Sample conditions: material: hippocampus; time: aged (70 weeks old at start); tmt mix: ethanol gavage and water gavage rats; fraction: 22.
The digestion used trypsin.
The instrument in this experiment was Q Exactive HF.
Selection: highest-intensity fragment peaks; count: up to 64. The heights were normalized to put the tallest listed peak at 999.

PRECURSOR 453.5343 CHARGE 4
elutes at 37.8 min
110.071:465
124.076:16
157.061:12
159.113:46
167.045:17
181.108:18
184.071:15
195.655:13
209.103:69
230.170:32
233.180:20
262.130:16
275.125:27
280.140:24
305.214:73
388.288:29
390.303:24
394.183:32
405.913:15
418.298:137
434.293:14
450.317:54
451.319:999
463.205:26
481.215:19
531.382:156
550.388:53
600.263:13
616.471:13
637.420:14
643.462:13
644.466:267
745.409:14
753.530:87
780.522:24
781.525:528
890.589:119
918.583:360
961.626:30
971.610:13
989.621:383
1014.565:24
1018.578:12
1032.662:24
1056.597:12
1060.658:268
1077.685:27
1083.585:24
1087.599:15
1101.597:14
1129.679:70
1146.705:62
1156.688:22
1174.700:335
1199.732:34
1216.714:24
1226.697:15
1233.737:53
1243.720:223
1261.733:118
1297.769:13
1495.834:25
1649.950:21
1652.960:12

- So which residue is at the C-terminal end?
  The residue is lysine (K).

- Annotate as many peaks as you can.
  y1 = 451.319, y2 = 550.388, y3 = 637.420, b1 = 418.298, b2 = 531.382, b3 = 644.466, b4 = 781.525, b5 = 918.583, b6 = 989.621, b7 = 1060.658, b8 = 1174.700, b9 = 1261.733, y1-17 = 434.293, b6-18 = 971.610, b8-18 = 1156.688, b9-18 = 1243.720, a1 = 390.303, a3 = 616.471, a4 = 753.530, a5 = 890.589, a6 = 961.626, a7 = 1032.662, a8 = 1146.705, a9 = 1233.737, internal HA-28 = 181.108, internal HA = 209.103, internal HH = 275.125, internal HAA = 280.140, internal HAAN = 394.183, immonium H = 110.071, tag ion = 305.214

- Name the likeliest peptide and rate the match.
  #1 [TMTpro]-ILLHHAANSVK[TMTpro] (prob. 0.99)

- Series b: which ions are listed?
  b1, b2, b3, b4, b5, b6, b7, b8 and b9.

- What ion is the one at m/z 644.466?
  The ion b3 accounts for m/z 644.466: the first 3 residues (ILL), charge 1+.